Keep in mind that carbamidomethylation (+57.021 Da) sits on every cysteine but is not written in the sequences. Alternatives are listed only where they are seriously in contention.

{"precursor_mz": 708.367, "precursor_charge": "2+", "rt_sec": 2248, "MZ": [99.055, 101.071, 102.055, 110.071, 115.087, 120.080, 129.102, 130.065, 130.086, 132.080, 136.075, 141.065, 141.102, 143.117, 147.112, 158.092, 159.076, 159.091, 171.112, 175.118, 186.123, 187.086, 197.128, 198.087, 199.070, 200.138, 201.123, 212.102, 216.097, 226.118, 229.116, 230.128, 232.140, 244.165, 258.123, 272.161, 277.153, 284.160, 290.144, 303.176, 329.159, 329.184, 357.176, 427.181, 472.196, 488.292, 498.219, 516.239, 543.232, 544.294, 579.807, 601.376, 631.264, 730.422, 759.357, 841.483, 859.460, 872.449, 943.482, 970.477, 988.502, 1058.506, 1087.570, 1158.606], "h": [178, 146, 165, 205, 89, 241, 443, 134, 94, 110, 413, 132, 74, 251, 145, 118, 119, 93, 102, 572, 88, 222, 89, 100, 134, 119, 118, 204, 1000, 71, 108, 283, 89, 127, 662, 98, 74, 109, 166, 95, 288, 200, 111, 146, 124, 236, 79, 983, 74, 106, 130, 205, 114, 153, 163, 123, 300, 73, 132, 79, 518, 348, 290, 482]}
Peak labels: {"imm(E)": 102.06, "y1-NH3": 158.09, "imm(W)": 159.09, "y1": 175.12, "a2": 230.13, "y2": 232.14, "b2": 258.12, "y3": 303.18, "b3": 329.16, "y5": 488.29, "y10²⁺": 544.29, "y11²⁺": 579.81, "y6": 601.38, "y7": 730.42, "y8": 859.46, "y9": 988.50, "y10": 1087.57, "y11": 1158.61}
Candidate sequences:
1. AWAVEEEIGKAGR (99%)
Modified residues: none
Molecular formula: C62H98N18O20
Theoretical neutral mass: 1414.7205 Da
Matched intensity: 36%
Cleavages seen: 10 of 12
Measured neutral mass: 1414.719 Da

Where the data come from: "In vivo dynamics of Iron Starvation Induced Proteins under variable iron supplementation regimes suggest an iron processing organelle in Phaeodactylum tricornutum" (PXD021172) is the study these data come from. Species: Phaeodactylum tricornutum. Experimental condition: material: cells. The protein sample was treated with trypsin for digestion. Tandem mass spectra were obtained on Q Exactive Plus.